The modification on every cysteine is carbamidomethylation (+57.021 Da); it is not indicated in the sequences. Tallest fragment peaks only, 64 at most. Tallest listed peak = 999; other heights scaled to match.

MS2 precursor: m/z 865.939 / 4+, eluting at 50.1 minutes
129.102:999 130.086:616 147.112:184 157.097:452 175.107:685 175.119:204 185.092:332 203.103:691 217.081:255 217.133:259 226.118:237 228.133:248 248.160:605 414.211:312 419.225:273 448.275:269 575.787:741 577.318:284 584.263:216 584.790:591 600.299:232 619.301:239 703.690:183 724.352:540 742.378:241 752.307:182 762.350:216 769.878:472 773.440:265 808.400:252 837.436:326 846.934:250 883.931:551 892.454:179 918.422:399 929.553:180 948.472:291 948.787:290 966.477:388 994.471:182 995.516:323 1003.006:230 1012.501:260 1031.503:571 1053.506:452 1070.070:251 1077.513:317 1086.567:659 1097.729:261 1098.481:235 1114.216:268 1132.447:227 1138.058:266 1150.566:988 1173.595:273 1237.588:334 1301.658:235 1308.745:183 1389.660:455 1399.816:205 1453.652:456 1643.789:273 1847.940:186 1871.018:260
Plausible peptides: {"TTSNTLHYIHIEQLDKISESPSEIM(ox)ESLTK": "very high, 99%"}
PTMs: oxidation on M25
Share of listed intensity explained: 66%
Bonds covered: 18 of 29
Order not shown by the fragments: S3-L6, H7-Y8, I11-Q13, L14-D15, K16-I17, S18-E19, S27-L28
What each peak is:
129.102 999 y1-H2O
130.086 616 y1-NH3
147.112 184 y1
157.097 452 none
175.107 685 a2
175.119 204 none
185.092 332 b2-H2O
203.103 691 b2
217.081 255 SE internal
217.133 259 none
226.118 237 none
228.133 248 none
248.160 605 y2
414.211 312 LHY internal
419.225 273 y7^2
448.275 269 y4
575.787 741 y10^2
577.318 284 y5
584.263 216 none
584.790 591 b10^2
600.299 232 b6-H2O
619.301 239 y11^2
703.690 183 none
724.352 540 y6
742.378 241 none
752.307 182 none
762.350 216 none
769.878 472 b13^2
773.440 265 y7-CH4SO
808.400 252 none
837.436 326 y7
846.934 250 none
883.931 551 b15^2
892.454 179 none
918.422 399 b8
929.553 180 none
948.472 291 y24^3
948.787 290 none
966.477 388 y8
994.471 182 none
995.516 323 b17-H2O^2
1003.006 230 none
1012.501 260 none
1031.503 571 b9
1053.506 452 y9
1070.070 251 none
1077.513 317 none
1086.567 659 y10-CH4SO
1097.729 261 none
1098.481 235 none
1114.216 268 none
1132.447 227 none
1138.058 266 y20-H2O^2
1150.566 988 y10
1173.595 273 y11-CH4SO
1237.588 334 y11
1301.658 235 none
1308.745 183 none
1389.660 455 none
1399.816 205 none
1453.652 456 y13
1643.789 273 none
1847.940 186 none
1871.018 260 none

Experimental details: Source species: Homo sapiens. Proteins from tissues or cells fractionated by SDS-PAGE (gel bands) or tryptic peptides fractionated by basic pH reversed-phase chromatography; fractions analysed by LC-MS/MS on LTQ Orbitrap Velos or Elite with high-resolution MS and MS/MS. The protease used was trypsin. For these spectra the fragmentation method was HCD.